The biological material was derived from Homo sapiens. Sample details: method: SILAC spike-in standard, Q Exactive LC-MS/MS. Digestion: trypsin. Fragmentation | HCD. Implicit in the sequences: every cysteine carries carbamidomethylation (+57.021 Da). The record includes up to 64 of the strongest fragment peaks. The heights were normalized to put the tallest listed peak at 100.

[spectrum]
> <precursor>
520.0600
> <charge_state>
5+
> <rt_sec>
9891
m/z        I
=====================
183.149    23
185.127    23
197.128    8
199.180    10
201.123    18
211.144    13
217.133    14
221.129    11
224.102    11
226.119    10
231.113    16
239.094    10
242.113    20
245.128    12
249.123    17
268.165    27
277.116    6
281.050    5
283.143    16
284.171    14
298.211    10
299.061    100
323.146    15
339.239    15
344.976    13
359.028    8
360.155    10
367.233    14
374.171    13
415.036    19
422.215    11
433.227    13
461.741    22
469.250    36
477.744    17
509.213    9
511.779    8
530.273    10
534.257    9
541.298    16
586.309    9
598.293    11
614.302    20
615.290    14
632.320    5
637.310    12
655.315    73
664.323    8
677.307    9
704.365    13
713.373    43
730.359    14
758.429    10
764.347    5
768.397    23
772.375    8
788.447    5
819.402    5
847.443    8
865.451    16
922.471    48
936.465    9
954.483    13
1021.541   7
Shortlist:
* YKGQHVPGSPFQ(+0.98)FTVGPLGEGGAHK - 85%
* YKGQHVPGSPFQFTVGPLGEGGAHK picked at isotope +1 - 5%
Elemental formula: C119H174N32O34; Calculated monoisotopic mass: 2595.2870 Da; Precursor mass error: -9.0 ppm; Measured neutral mass: 2595.264 Da; Residues the ladder does not order: Y1-H5, P7-S9, P10-Q12, F13-T14, G21-A23, H24-K25
Peak labels, taking the likeliest candidate:
224.102: PGS-H2O internal
242.113: PGS internal
268.165: GPL internal
284.171: y2
323.146: GQH internal
367.233: VGPL internal
374.171: PFQ(+0.98) internal
422.215: GQHV internal
433.227: y9++
461.741: y10++
469.250: y5
477.744: b9++
586.309: a5
598.293: y6
614.302: b5
637.310: y7-H2O
655.315: y7
664.323: b12++
713.373: b6
768.397: y8
847.443: y9-H2O
865.451: y9
922.471: y10
936.465: b9-H2O
954.483: b9
1021.541: y11